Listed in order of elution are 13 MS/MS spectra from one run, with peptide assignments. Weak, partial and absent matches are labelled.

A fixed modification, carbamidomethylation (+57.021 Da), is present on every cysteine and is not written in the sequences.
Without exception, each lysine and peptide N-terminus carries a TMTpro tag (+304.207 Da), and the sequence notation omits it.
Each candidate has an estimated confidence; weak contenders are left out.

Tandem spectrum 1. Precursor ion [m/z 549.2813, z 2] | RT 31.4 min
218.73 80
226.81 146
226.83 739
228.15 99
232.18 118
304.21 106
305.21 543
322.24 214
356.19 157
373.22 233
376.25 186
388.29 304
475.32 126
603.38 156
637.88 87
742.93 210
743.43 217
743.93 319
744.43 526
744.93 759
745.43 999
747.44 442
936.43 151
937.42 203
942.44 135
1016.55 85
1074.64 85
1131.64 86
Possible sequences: not identified

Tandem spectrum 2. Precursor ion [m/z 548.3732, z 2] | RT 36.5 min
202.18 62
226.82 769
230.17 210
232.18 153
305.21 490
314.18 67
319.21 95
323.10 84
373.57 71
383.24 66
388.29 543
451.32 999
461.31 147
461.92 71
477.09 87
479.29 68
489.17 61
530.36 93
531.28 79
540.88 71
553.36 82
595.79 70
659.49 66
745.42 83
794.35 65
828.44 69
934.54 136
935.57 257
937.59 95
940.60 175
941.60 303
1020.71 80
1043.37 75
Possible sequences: not identified

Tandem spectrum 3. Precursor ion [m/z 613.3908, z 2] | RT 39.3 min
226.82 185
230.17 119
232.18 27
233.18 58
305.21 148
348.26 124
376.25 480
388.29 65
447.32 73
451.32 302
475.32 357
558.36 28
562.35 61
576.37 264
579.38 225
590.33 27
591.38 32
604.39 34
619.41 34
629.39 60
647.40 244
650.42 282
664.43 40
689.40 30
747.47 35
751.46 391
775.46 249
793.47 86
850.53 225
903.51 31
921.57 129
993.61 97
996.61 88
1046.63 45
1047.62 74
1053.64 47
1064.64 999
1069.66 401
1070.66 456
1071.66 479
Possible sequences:
1) AVTAAGK (0.85)
Interpreted peaks:
226.82 185 ?
230.17 119 ?
232.18 27 ?
233.18 58 ?
305.21 148 intact tag
348.26 124 a1
376.25 480 b1
388.29 65 ?
447.32 73 a2
451.32 302 y1
475.32 357 b2
558.36 28 b3-H2O
562.35 61 y3-NH3
576.37 264 b3
579.38 225 y3
590.33 27 ?
591.38 32 ?
604.39 34 p-H2O++
619.41 34 a4
629.39 60 b4-H2O
647.40 244 b4
650.42 282 y4
664.43 40 ?
689.40 30 ?
747.47 35 a6
751.46 391 y5
775.46 249 b6
793.47 86 ?
850.53 225 y6
903.51 31 ?
921.57 129 ?
993.61 97 ?
996.61 88 ?
1046.63 45 ?
1047.62 74 ?
1053.64 47 ?
1064.64 999 ?
1069.66 401 ?
1070.66 456 ?
1071.66 479 ?

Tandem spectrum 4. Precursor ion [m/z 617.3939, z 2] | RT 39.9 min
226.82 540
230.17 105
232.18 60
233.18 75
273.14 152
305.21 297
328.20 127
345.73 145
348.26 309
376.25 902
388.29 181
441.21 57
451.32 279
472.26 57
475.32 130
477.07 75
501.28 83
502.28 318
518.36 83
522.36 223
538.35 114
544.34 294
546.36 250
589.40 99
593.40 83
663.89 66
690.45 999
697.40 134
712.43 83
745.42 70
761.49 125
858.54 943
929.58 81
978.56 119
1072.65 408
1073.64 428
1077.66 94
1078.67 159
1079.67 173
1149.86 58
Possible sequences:
1) APAPAAK (0.95)
Interpreted peaks:
226.82 540 ?
230.17 105 ?
232.18 60 ?
233.18 75 ?
273.14 152 ?
305.21 297 intact tag
328.20 127 ?
345.73 145 y4++
348.26 309 a1
376.25 902 b1
388.29 181 ?
441.21 57 ?
451.32 279 y1
472.26 57 ?
475.32 130 ?
477.07 75 ?
501.28 83 ?
502.28 318 ?
518.36 83 ?
522.36 223 y2
538.35 114 ?
544.34 294 b3
546.36 250 ?
589.40 99 ?
593.40 83 y3
663.89 66 ?
690.45 999 y4
697.40 134 ?
712.43 83 b5
745.42 70 ?
761.49 125 y5
858.54 943 y6
929.58 81 ?
978.56 119 ?
1072.65 408 ?
1073.64 428 ?
1077.66 94 ?
1078.67 159 ?
1079.67 173 ?
1149.86 58 ?

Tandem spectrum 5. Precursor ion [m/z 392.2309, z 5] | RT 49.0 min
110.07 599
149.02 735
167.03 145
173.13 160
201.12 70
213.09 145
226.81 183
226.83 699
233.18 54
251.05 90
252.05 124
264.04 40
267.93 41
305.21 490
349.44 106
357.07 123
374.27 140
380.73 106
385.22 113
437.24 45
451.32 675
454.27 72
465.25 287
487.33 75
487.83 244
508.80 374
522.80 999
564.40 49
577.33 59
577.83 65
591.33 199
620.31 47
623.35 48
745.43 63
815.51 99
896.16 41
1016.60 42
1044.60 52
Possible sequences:
1) GRLEFHHPDIK (0.90)
Interpreted peaks:
110.07 599 imm H
149.02 735 ?
167.03 145 ?
173.13 160 ?
201.12 70 ?
213.09 145 ?
226.81 183 ?
226.83 699 ?
233.18 54 ?
251.05 90 ?
252.05 124 ?
264.04 40 ?
267.93 41 ?
305.21 490 intact tag
349.44 106 ?
357.07 123 ?
374.27 140 ?
380.73 106 b4++
385.22 113 ?
437.24 45 ?
451.32 675 y1
454.27 72 b5++
465.25 287 b9+++
487.33 75 ?
487.83 244 ?
508.80 374 ?
522.80 999 b6++
564.40 49 y2
577.33 59 ?
577.83 65 ?
591.33 199 b7++
620.31 47 ?
623.35 48 ?
745.43 63 ?
815.51 99 ?
896.16 41 ?
1016.60 42 ?
1044.60 52 ?

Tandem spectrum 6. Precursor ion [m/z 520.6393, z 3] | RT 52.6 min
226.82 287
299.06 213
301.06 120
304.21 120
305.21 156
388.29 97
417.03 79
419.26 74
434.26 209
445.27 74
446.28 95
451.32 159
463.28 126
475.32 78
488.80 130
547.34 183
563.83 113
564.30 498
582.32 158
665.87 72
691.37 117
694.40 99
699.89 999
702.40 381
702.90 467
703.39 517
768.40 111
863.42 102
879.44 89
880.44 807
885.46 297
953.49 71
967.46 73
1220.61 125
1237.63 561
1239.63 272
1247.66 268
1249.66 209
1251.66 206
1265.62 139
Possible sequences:
1) ELFSGDRK (0.85)
Interpreted peaks:
226.82 287 ?
299.06 213 ?
301.06 120 ?
304.21 120 y2++
305.21 156 intact tag
388.29 97 ?
417.03 79 ?
419.26 74 ?
434.26 209 b1
445.27 74 ?
446.28 95 ?
451.32 159 y1
463.28 126 ?
475.32 78 ?
488.80 130 ?
547.34 183 b2
563.83 113 y7++
564.30 498 ?
582.32 158 ?
665.87 72 ?
691.37 117 ?
694.40 99 ?
699.89 999 ?
702.40 381 ?
702.90 467 ?
703.39 517 ?
768.40 111 ?
863.42 102 ?
879.44 89 ?
880.44 807 ?
885.46 297 ?
953.49 71 b6
967.46 73 ?
1220.61 125 ?
1237.63 561 ?
1239.63 272 ?
1247.66 268 ?
1249.66 209 ?
1251.66 206 ?
1265.62 139 ?

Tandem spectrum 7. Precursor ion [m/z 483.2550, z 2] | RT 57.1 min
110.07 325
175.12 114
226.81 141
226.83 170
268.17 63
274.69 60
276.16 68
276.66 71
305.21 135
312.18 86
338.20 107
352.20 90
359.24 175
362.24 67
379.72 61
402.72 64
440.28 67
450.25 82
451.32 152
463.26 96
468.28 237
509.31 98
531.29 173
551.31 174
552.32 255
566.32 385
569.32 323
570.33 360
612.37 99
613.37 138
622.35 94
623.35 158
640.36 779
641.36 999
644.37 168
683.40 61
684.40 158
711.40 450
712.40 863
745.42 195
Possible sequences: no peptide assigned

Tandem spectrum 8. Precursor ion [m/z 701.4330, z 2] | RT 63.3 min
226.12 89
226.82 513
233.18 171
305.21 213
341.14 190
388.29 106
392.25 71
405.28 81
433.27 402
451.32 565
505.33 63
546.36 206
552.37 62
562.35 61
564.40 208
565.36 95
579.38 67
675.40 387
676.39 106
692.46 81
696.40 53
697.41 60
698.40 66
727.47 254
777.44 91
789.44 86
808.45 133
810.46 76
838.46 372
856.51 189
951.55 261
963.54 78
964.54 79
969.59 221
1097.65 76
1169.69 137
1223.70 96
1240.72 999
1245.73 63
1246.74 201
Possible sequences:
1) IGAEYLK (0.45)
Interpreted peaks:
226.12 89 ?
226.82 513 ?
233.18 171 ?
305.21 213 intact tag
341.14 190 ?
388.29 106 ?
392.25 71 ?
405.28 81 ?
433.27 402 ?
451.32 565 y1
505.33 63 ?
546.36 206 b3
552.37 62 ?
562.35 61 ?
564.40 208 y2
565.36 95 ?
579.38 67 ?
675.40 387 b4
676.39 106 ?
692.46 81 ?
696.40 53 ?
697.41 60 ?
698.40 66 ?
727.47 254 y3
777.44 91 ?
789.44 86 ?
808.45 133 ?
810.46 76 a5
838.46 372 b5
856.51 189 y4
951.55 261 b6
963.54 78 ?
964.54 79 ?
969.59 221 ?
1097.65 76 ?
1169.69 137 ?
1223.70 96 ?
1240.72 999 ?
1245.73 63 ?
1246.74 201 ?

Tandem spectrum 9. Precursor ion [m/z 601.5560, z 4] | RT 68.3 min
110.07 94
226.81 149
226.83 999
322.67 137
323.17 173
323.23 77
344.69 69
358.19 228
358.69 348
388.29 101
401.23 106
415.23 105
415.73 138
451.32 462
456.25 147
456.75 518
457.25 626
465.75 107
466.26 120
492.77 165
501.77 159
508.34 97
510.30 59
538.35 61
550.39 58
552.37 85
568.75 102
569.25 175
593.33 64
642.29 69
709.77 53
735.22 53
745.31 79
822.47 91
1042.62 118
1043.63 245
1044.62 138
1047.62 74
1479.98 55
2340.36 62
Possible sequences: unassigned

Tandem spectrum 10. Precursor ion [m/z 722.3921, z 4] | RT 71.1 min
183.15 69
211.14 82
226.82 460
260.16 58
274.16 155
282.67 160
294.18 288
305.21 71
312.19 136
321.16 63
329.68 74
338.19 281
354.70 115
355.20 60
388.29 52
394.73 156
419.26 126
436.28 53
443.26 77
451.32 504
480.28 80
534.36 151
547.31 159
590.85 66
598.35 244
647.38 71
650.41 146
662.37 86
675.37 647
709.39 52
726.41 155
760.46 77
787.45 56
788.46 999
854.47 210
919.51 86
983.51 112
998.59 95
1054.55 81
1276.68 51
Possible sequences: unidentified

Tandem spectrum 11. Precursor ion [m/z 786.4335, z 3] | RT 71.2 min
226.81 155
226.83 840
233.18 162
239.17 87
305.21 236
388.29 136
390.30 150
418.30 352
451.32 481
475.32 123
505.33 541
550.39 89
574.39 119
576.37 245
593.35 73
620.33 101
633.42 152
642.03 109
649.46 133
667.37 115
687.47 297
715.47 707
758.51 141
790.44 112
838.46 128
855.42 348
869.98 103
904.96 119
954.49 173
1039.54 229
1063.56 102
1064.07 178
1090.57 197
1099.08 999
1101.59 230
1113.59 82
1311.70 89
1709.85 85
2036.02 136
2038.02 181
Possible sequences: not identified

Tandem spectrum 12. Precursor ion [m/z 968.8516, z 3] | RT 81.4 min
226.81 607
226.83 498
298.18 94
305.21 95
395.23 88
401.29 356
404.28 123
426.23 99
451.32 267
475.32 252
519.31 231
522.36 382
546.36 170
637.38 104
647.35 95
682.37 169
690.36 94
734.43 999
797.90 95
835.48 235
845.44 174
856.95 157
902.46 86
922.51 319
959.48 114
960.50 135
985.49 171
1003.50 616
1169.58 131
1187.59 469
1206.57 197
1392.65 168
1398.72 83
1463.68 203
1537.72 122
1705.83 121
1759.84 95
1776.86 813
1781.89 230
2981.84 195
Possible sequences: no reliable match
Seems to contain ions of: GIAWNTQSEMDLLR [z=2] - 401.29 [y3]; 475.32 [b2]; 546.36 [b3]; 647.35 [y5]; 1206.57 [y10]; 1392.65 [y11]; 1537.72 [b11]

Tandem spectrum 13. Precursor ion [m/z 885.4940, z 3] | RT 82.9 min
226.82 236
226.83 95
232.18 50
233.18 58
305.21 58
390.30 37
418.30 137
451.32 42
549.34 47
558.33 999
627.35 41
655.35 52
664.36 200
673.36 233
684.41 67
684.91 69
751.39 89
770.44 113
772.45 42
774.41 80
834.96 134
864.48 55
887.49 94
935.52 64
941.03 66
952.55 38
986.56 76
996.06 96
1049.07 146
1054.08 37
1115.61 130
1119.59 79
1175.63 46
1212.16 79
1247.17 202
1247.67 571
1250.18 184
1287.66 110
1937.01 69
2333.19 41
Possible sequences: unidentified

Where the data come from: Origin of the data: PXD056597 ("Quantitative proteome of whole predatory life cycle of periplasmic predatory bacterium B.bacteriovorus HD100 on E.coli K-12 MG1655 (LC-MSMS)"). The biological source of the sample is Bdellovibrio bacteriovorus HD100. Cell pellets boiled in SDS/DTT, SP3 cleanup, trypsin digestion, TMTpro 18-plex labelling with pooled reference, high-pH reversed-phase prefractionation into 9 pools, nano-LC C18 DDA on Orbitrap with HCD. Sample conditions: strain: HD100 and K-12 MG1655; material: cell pellet; genotype: wild type; medium: Ca/HEPES buffer. The sample was digested using trypsin. Mass spectrometer used: Orbitrap Fusion Lumos.